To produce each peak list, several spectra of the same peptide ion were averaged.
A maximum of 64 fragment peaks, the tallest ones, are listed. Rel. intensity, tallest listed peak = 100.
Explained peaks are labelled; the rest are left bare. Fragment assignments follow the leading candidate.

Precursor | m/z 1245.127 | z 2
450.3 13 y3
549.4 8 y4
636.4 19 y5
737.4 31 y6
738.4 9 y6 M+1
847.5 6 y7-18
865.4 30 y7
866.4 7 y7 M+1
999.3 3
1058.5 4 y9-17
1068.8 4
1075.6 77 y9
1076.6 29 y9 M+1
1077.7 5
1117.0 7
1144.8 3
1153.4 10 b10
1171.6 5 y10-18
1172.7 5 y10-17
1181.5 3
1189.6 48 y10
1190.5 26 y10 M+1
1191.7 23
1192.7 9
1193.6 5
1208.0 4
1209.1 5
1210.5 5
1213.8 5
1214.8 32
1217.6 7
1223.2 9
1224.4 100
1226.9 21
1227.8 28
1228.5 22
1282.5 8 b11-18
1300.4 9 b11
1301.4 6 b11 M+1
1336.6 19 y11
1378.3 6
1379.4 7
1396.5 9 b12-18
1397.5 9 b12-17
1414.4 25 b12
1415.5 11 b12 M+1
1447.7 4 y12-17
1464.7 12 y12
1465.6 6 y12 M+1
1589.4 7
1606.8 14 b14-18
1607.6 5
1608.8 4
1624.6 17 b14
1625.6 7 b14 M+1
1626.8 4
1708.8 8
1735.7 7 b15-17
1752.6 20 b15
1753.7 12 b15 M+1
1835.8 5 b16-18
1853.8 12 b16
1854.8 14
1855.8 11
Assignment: AYTLSVFDQQFNPIQTSVQFR
Probability: 0.99
Other contenders: none close
Mods: none
Chemical formula: C114H169N29O34
Calculated monoisotopic mass: 2488.2387 Da
Backbone bonds with an ion: 9 of 20
Taxon: Rattus norvegicus
Residues the ladder does not order: A1-Q9, P13-I14, Q19-R21

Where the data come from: Taxonomy: Rattus norvegicus. Tandem mass spectra were obtained by CID. The fragment scans are low resolution (about ±0.5 m/z).